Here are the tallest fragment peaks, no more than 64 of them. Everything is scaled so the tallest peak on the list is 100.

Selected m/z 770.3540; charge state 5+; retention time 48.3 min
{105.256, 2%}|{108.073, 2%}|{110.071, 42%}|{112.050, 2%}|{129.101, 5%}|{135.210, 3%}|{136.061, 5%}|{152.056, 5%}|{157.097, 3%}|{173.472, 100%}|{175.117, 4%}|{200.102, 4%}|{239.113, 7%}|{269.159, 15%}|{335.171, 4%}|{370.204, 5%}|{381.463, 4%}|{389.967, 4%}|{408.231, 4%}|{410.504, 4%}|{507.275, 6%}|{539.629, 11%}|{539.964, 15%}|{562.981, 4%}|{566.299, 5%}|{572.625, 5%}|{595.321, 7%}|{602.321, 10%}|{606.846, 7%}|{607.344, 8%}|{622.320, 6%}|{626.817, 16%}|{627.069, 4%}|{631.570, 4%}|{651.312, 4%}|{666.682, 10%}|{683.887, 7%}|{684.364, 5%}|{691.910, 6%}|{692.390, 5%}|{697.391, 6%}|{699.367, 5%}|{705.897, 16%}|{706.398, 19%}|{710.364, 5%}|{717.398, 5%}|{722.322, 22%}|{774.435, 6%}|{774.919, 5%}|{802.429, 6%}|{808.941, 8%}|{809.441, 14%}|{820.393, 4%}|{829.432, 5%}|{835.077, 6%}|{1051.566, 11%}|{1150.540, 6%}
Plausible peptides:
* AQGIRPRPPPAAPTHS[+79.9663]PSQS[+79.9663]PART[+79.9663]PPAS[+79.9663]PLHTHI (prob. 0.45)
* AQGIRPRPPPAAPTHS[+79.9663]PS[+79.9663]QS[+79.9663]PARTPPAS[+79.9663]PLHTHI (prob. 0.20)
* AQGIRPRPPPAAPTHS[+79.9663]PS[+79.9663]QSPART[+79.9663]PPAS[+79.9663]PLHTHI (prob. 0.10)
The doubt is over which residue is modified.
Neutral mass: 3846.734 Da
Peaks accounted for (best match):
{105.256, 2%} n/a|{108.073, 2%} n/a|{110.071, 42%} immonium H|{112.050, 2%} n/a|{129.101, 5%} n/a|{135.210, 3%} n/a|{136.061, 5%} n/a|{152.056, 5%} n/a|{157.097, 3%} n/a|{173.472, 100%} n/a|{175.117, 4%} n/a|{200.102, 4%} b2|{239.113, 7%} b3-18|{269.159, 15%} y2|{335.171, 4%} n/a|{370.204, 5%} b4|{381.463, 4%} n/a|{389.967, 4%} n/a|{408.231, 4%} n/a|{410.504, 4%} n/a|{507.275, 6%} n/a|{539.629, 11%} n/a|{539.964, 15%} n/a|{562.981, 4%} n/a|{566.299, 5%} n/a|{572.625, 5%} n/a|{595.321, 7%} n/a|{602.321, 10%} n/a|{606.846, 7%} b12^2+|{607.344, 8%} b12^2+ 13C|{622.320, 6%} n/a|{626.817, 16%} n/a|{627.069, 4%} n/a|{631.570, 4%} n/a|{651.312, 4%} n/a|{666.682, 10%} n/a|{683.887, 7%} n/a|{684.364, 5%} n/a|{691.910, 6%} n/a|{692.390, 5%} n/a|{697.391, 6%} b14-17^2+|{699.367, 5%} n/a|{705.897, 16%} b14^2+|{706.398, 19%} b14^2+ 13C|{710.364, 5%} n/a|{717.398, 5%} y6|{722.322, 22%} n/a|{774.435, 6%} b15^2+|{774.919, 5%} n/a|{802.429, 6%} n/a|{808.941, 8%} b16-98^2+|{809.441, 14%} b16-98^2+ 13C|{820.393, 4%} n/a|{829.432, 5%} n/a|{835.077, 6%} n/a|{1051.566, 11%} y10-98|{1150.540, 6%} n/a

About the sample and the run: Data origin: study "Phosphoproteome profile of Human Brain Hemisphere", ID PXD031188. Sample species: Homo sapiens. Recorded for this sample: material: brain, frontal cortex; hemisphere: left; extract: TiO2 phosphopeptide enrichment. Peptides were produced with trypsin as the protease. Tandem mass spectra were obtained on Orbitrap Fusion by means of HCD fragmentation.